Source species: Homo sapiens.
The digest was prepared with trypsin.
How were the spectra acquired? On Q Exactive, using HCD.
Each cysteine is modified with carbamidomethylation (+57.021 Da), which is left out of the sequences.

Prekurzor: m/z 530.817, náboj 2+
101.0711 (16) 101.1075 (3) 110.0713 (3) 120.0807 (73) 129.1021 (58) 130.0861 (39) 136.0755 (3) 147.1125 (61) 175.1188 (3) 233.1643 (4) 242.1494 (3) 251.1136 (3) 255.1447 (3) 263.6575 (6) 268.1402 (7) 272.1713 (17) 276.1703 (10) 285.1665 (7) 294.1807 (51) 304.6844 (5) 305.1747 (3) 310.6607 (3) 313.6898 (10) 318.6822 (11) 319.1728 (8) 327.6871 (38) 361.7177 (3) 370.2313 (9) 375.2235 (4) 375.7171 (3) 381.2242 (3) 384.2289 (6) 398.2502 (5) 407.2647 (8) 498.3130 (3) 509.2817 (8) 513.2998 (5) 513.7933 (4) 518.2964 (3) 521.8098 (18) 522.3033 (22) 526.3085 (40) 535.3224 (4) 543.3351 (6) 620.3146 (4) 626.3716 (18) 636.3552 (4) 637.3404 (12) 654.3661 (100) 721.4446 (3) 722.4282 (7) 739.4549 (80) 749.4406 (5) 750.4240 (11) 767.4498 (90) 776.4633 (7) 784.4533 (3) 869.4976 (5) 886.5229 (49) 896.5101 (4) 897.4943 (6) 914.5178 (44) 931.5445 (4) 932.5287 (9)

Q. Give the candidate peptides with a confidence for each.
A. QRLQQLFK [secure, 99%]

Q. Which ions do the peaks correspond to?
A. 101.0711 [a1]; 101.1075 [imm K]; 120.0807 [imm F]; 129.1021 [y1-H2O]; 130.0861 [y1-NH3]; 147.1125 [y1]; 242.1494 [internal LQ]; 255.1447 [b4-NH3^2+]; 263.6575 [b4^2+]; 268.1402 [b2-NH3]; 276.1703 [y2-H2O]; 285.1665 [b2]; 294.1807 [y2]; 318.6822 [b5-H2O^2+]; 319.1728 [b5-NH3^2+]; 327.6871 [b5^2+]; 375.2235 [b6-H2O^2+]; 375.7171 [b6-NH3^2+]; 381.2242 [b3-NH3]; 384.2289 [b6^2+]; 398.2502 [b3]; 407.2647 [y3]; 498.3130 [a4]; 509.2817 [b4-NH3]; 518.2964 [y4-NH3]; 521.8098 [parent-H2O^2+]; 522.3033 [parent-NH3^2+]; 526.3085 [b4]; 535.3224 [y4]; 626.3716 [a5]; 636.3552 [b5-H2O]; 637.3404 [b5-NH3]; 654.3661 [b5]; 739.4549 [a6]; 749.4406 [b6-H2O]; 750.4240 [b6-NH3]; 767.4498 [b6]; 776.4633 [y6]; 886.5229 [a7]; 896.5101 [b7-H2O]; 897.4943 [b7-NH3]; 914.5178 [b7]

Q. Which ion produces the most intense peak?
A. m/z 654.3661 corresponds to b5, i.e. the first 5 residues (QRLQQ), charge 1+.

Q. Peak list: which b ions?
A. b2, b3, b4, b5, b6 and b7.